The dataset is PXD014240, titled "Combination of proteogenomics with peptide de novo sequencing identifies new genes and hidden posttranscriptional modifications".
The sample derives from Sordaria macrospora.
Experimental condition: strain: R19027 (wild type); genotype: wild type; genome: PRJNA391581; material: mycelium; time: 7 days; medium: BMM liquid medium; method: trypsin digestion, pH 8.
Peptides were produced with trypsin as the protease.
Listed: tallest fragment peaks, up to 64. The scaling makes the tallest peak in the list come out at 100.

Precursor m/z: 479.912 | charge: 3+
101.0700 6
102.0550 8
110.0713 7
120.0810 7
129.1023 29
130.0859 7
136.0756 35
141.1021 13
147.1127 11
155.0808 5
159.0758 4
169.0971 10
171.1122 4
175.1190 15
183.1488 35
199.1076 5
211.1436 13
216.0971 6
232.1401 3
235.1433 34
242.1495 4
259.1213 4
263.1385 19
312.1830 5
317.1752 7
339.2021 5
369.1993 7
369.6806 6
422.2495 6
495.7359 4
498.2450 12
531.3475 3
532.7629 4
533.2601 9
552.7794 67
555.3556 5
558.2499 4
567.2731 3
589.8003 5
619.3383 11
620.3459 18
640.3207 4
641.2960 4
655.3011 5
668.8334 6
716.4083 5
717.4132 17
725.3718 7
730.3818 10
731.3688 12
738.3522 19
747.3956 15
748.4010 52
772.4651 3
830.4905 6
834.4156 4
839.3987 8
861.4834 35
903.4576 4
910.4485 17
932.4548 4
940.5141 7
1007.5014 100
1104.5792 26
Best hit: VYAPPGQNIEHGR, probability 99%
PTMs: none; Molecular formula: C63H96N20O19; Backbone bonds with an ion: 9 of 12; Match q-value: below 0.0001; Source protein: Aminopeptidase (SMACR_00380, A0A8S8ZP02); Species: Sordaria macrospora
Peak identities: imm(Q) at 101.0700; imm(E) at 102.0550; imm(H) at 110.0713; imm(Y) at 136.0756; y1 at 175.1190; y2 at 232.1401; a2 at 235.1433; b2 at 263.1385; y3 at 369.1993; y9-NH3++ at 495.7359; y4 at 498.2450; y10++ at 552.7794; y6 at 725.3718; y8 at 910.4485; y9 at 1007.5014